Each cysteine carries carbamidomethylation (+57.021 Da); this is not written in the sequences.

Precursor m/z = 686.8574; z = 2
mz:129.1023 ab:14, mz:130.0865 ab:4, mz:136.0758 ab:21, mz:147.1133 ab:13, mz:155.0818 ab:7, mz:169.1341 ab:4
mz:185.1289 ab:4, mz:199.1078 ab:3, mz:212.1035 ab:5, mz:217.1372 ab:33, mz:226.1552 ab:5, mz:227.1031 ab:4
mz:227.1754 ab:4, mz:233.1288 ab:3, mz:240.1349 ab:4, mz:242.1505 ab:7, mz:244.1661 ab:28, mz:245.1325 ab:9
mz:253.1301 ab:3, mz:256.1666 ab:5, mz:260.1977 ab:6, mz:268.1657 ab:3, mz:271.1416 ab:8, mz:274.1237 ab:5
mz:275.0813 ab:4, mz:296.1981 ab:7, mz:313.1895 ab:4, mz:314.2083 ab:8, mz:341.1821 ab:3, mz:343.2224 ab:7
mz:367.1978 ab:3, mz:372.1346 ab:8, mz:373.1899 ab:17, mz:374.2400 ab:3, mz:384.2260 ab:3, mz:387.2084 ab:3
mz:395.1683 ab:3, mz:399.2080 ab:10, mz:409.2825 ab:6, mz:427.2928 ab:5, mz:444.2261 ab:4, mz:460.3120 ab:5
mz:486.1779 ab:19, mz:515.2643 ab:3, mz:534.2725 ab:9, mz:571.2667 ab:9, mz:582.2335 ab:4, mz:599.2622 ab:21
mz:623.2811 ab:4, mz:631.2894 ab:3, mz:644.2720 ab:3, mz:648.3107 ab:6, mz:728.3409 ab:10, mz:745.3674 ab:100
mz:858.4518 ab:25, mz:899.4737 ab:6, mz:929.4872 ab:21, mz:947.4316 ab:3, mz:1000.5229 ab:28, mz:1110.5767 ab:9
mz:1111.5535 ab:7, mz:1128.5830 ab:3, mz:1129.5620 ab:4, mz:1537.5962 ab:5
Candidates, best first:
1. MLQAALPNCNIK (prob. 99%)
Molecular formula: C58H101N17O17S2; Calculated monoisotopic mass: 1371.7003 Da; Backbone bonds with an ion: 10 of 11; Residues the ladder does not order: M1-L2
Ions assigned: 129.10 y1-H2O, 130.09 y1-NH3, 147.11 y1, 185.13 AL internal, 212.10 PN internal, 217.14 a2, 242.15 LQ internal, 245.13 b2, 256.17 AAL internal, 260.20 y2, 271.14 QAA internal, 275.08 NC internal, 313.19 LQA internal, 372.13 PNC internal, 373.19 b3, 374.24 y3, 384.23 LQAA internal, 444.23 b4, 486.18 PNCN internal, 515.26 b5, 534.27 y4, 599.26 PNCNI internal, 631.29 y5-NH3, 648.31 y5, 728.34 y6-NH3, 745.37 y6, 858.45 y7, 929.49 y8, 1000.52 y9, 1111.55 y10-NH3, 1128.58 y10

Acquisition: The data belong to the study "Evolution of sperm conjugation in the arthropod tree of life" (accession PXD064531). The sample: organism: Cuerna striata; material: spermatostyles (pooled from several males); extract: SDS-PAGE gel slice, in-gel tryptic digest; fraction: gel slice 3. Digest: trypsin. MS/MS acquired on Orbitrap Fusion Lumos.